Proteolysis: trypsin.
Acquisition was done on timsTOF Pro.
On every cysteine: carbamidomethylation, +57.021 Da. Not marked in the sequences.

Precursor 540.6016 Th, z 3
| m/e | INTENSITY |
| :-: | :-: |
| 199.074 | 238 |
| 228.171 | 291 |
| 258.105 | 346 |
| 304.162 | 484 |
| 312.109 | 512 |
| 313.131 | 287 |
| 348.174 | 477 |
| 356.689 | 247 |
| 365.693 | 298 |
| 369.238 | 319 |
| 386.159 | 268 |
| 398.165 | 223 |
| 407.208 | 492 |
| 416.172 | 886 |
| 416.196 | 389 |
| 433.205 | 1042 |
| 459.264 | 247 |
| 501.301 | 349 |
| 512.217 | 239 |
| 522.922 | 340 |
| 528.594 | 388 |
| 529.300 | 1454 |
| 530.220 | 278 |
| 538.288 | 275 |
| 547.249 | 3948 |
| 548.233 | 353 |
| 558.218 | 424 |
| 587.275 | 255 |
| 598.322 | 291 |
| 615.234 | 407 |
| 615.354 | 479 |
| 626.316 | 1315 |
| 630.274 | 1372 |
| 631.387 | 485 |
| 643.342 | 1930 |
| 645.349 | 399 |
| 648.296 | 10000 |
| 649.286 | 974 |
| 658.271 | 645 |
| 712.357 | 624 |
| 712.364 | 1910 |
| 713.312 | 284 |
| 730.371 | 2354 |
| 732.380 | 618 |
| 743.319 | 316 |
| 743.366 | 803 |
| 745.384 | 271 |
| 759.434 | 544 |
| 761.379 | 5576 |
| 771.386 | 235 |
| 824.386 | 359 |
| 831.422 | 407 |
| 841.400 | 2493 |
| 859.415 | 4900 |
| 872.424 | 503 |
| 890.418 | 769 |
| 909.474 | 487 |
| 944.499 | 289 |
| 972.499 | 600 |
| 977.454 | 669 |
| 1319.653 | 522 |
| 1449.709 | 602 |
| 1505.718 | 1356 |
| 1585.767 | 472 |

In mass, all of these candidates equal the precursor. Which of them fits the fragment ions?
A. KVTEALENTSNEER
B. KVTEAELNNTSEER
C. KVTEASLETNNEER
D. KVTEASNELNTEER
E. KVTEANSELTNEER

KVTEANSELTNEER, option E.

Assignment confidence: 99%
Assigned peaks: 228.171 -> b2, 304.162 -> y2, 356.689 -> b7-H2O^2, 365.693 -> b7^2, 433.205 -> y3, 501.301 -> a5, 529.300 -> b5, 530.220 -> y4-NH3, 547.249 -> y4, 626.316 -> b6-NH3, 643.342 -> b6, 648.296 -> y5, 712.364 -> b7-H2O, 730.371 -> b7, 743.366 -> y6-H2O, 761.379 -> y6, 831.422 -> a8, 841.400 -> b8-H2O, 859.415 -> b8, 890.418 -> y7, 944.499 -> a9, 972.499 -> b9, 977.454 -> y8